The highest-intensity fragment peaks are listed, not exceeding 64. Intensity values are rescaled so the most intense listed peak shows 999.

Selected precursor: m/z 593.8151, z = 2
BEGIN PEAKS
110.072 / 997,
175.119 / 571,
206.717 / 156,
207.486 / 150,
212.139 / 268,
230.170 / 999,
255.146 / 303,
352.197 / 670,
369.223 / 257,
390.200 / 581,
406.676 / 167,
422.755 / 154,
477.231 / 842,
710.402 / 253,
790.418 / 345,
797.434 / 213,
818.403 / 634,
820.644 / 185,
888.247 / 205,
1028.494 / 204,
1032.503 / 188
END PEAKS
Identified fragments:
y1	175.119
intact tag	230.170
y2-NH3	255.146
y3-NH3	352.197
y3	369.223
b1	390.200
b2	477.231
y6	710.402
y7	797.434
b5	818.403
Suggested sequence: [+229.1629]-C[+57.0215]SPPFPPR, very high
Elemental formula: C51[13C]4H84N13[15N]O13S
Theoretical neutral mass: 1185.6168 Da
Mass error: -0.9 ppm
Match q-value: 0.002
Measured neutral mass: 1185.616 Da
Order taken from the database: P3-F5

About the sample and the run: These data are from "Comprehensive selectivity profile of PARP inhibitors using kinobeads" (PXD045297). The sample is from Homo sapiens. Proteins were proteolysed with trypsin.